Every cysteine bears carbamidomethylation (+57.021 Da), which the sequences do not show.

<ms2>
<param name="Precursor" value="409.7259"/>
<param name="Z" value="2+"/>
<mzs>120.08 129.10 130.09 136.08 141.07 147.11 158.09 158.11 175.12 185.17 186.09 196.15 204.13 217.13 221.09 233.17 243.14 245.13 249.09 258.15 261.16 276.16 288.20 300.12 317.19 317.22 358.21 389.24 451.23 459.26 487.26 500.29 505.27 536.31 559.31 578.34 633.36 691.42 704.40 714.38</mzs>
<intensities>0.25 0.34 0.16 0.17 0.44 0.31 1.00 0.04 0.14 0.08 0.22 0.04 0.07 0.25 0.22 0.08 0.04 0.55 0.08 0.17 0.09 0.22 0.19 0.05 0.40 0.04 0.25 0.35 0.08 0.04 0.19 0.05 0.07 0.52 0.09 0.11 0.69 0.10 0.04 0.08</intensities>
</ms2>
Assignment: NAPFLEK
Match probability: 99%
Runners-up: none
Theoretical neutral mass: 817.4334 Da | Backbone bonds with an ion: 6 of 6 | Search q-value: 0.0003
What each peak is:
a2: 158.09
y5: 633.36
int. PF: 245.13
y4: 536.31
y5^2: 317.19
y3: 389.24
y1-H2O: 129.10
y1: 147.11
int. PF-CO: 217.13
int. PFL: 358.21
F immonium: 120.08
y2: 276.16
b2: 186.09
int. PFLE: 487.26
y2-H2O: 258.15
y1-NH3: 130.09
int. FL: 261.16
int. FL-CO: 233.17
int. LE: 243.14
y6: 704.40

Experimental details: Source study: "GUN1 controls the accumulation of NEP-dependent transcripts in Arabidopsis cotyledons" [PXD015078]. Derived from Arabidopsis thaliana. Sample details: strain: Col-0; genotype: wild type; material: seedlings (cotyledons); treatment: lincomycin; time: 6 days after sowing; extract: soluble protein fraction. The proteins had been digested by trypsin. Data acquired on Q Exactive.